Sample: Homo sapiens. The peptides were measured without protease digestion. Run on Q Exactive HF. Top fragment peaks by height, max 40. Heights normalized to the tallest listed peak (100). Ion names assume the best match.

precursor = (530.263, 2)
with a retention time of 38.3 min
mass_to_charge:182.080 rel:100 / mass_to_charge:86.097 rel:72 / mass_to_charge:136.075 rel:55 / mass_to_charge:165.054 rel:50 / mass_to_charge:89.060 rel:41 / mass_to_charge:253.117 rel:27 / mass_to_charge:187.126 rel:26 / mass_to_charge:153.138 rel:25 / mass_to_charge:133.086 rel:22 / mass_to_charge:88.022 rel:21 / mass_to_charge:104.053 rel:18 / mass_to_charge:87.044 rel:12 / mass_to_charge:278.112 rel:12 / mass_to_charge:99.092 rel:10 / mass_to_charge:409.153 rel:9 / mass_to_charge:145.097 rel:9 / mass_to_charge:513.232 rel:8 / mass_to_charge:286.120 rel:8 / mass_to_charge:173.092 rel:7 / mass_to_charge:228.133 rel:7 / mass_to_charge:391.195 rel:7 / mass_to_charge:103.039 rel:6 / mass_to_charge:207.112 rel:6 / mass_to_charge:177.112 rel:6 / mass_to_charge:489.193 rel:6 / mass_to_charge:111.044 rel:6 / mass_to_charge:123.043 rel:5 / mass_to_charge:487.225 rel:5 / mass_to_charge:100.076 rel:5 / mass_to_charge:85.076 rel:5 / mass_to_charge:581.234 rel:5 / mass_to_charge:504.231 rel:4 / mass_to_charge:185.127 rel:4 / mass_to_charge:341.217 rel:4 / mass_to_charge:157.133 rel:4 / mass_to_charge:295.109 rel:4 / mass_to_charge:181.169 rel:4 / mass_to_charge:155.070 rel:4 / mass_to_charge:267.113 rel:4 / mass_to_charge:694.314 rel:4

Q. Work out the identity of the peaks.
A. 86.097: Imm-L/I, 104.053: Imm-M, 136.075: Imm-Y, 145.097: a2, 157.133: int(LA-CO), 173.092: b2, 182.080: y1, 185.127: int(LA), 228.133: int(NL), 253.117: y2, 267.113: int(MY-CO), 278.112: int(YN), 286.120: b3-H2O, 295.109: int(MY), 341.217: int(NLL), 391.195: int(YNL), 409.153: int(MYN), 581.234: b5, 694.314: b6

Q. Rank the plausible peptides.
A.
#1 ATMYNLLAY | secure

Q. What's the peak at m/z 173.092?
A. m/z 173.092 represents b2, namely the first 2 residues (AT), charge 1+.